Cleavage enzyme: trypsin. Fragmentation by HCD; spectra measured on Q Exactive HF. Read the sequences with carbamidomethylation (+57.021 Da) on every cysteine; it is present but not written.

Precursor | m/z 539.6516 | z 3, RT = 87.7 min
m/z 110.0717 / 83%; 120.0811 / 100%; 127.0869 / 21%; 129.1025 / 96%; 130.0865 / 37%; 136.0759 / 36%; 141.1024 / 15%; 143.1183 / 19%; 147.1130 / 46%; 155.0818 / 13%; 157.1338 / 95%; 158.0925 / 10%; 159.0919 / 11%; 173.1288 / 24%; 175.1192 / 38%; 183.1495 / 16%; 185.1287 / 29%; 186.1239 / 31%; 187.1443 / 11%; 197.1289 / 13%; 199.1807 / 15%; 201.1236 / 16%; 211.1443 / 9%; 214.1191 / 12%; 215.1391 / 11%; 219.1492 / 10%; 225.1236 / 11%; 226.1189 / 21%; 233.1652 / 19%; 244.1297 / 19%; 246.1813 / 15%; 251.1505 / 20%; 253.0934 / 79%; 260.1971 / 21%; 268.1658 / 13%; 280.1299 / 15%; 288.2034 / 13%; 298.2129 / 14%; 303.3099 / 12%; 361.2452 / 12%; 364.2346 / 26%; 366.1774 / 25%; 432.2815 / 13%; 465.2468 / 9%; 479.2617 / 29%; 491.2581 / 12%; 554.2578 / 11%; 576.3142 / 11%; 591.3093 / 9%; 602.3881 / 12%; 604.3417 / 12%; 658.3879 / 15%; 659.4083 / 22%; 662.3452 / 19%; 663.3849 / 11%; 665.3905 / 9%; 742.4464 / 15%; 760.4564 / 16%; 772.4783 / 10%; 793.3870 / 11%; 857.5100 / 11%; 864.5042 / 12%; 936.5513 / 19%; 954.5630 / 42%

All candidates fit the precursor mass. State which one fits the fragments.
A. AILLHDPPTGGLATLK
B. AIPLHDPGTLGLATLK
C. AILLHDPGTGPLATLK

(A)

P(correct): 99%
Assignments: 147.1130: y1; 260.1971: y2; 361.2452: y3; 432.2815: y4; 602.3881: y6; 659.4083: y7; 760.4564: y8; 857.5100: y9; 954.5630: y10; 185.1287: b2; 298.2129: b3; 663.3849: b6; 129.1025: y1-H2O; 130.0865: y1-NH3; 742.4464: y8-H2O; 936.5513: y10-H2O; 157.1338: a2; 364.2346: internal-LLH; 366.1774: internal-LHD; 479.2617: internal-LLHD; 110.0717: immonium H